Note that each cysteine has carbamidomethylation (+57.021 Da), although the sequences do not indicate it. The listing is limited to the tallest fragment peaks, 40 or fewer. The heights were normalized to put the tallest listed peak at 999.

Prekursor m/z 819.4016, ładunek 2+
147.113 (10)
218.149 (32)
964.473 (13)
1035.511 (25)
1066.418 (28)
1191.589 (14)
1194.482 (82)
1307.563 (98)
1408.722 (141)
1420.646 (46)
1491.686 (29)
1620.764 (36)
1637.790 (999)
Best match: NDMRQEYEQLIAK
Estimated confidence: very high, 99%
PTMs: none
Precursor mass error: +0.5 ppm
Share of listed intensity explained: 94%
Cleavages seen: 6 of 12
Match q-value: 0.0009
Protein match: Keratin, type I cytoskeletal 9 (KRT9, P35527)
Protein positions: 324-336
Residues the ladder does not order: N1-D2, M3-E8
Fragment matches: 147.113 [y1 +K]; 218.149 [y2 +A]; 1408.722 [y11]; 1066.418 [b8]; 1194.482 [b9 +Q]; 1307.563 [b10 +L]; 1420.646 [b11 +I]; 1491.686 [b12 +A]; 1637.790 [precursor]

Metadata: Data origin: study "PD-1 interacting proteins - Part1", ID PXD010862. The sample was obtained from Mus musculus. Experimental condition: material: CD4+ effector T cells; extract: Strep-Tactin affinity purification of PD-1 complexes. Enzyme: trypsin. Measured on Orbitrap Fusion Lumos. Where isotope peaks gave a fragment's charge, it was converted to its singly charged m/z.